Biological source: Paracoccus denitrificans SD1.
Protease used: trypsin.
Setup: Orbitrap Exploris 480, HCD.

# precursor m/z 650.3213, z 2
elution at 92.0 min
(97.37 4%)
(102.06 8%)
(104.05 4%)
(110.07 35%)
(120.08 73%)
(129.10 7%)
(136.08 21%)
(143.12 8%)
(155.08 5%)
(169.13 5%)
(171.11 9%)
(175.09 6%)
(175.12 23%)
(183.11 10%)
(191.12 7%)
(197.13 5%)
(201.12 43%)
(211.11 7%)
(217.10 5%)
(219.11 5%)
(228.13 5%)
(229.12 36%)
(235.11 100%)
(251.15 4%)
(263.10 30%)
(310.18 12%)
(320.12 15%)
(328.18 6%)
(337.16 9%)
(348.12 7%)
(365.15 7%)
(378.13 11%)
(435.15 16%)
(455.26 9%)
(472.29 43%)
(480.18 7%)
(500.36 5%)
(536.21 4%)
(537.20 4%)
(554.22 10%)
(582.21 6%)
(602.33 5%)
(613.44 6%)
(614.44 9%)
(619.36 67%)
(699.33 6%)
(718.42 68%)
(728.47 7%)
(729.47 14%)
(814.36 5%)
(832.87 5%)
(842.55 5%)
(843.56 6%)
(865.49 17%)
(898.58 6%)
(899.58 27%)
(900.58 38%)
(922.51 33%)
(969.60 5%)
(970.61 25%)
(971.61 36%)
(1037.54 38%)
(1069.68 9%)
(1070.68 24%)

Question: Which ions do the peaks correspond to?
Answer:
175.12	y1
472.29	y4
619.36	y5
310.18	y5++
718.42	y6
865.49	y7
922.51	y8
1037.54	y9
263.10	b2
378.13	b3
435.15	b4
582.21	b5
455.26	y4-NH3
602.33	y5-NH3
235.11	a2
554.22	a5
183.11	internal SI-H2O
201.12	internal SI
320.12	internal FDG
120.08	immonium F

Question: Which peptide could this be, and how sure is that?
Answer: {"DFDGFVFPSIR": 0.99}
Likely co-fragmented peptide: EVVAGLDILIVR, charge 2, m/z 648.90; its peaks: b2 229.12, b3 328.18, y4 500.36, y5 613.44, y8 898.58, y9 969.60